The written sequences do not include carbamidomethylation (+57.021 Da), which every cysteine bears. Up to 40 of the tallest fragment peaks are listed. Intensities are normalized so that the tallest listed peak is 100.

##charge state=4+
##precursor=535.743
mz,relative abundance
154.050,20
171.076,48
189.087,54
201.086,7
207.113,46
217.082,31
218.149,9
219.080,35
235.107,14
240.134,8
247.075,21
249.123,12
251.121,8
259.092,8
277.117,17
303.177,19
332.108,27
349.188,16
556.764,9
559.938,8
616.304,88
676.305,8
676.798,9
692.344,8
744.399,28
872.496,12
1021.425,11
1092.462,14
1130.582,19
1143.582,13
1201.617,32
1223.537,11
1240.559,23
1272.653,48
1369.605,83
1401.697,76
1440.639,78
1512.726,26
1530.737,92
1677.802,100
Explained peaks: [(303.177, "y2 +QR"), (616.304, "y5 +PSE"), (744.399, "y6 +K"), (872.496, "y7 +K"), (1130.582, "y9 +EE"), (1201.617, "y10 +A"), (1272.653, "y11 +A"), (1401.697, "y12 +E"), (1530.737, "y13 +E"), (1677.802, "y14 +F"), (559.938, "y14^3"), (217.082, "b2 +SE"), (332.108, "b3 +D"), (251.121, "y4-H2O^2"), (692.344, "y12-H2O^2"), (1512.726, "y13-H2O"), (189.087, "a2"), (201.086, "int(EA)"), (219.080, "int(DM-CO)"), (247.075, "int(DM)"), (249.123, "int(FE-CO)"), (259.092, "int(EE)"), (277.117, "int(FE)")]
Candidates:
* SEDMFEEAAEEKKPSEQR, 99%
Modified residues: none | Monoisotopic mass: 2138.9426 Da | Intensity explained: 65% | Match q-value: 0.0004 | Protein's organism: Nematostella vectensis | Neutral mass: 2138.943 Da | Order not fixed by the main ion series: S1-E2, P14-E16, Q17-R18

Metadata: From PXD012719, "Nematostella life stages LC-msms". The sample under study is from Nematostella vectensis. The protease used was trypsin. Data were collected on Q Exactive. Fragments with a clear isotope pattern were recalculated as singly charged ions.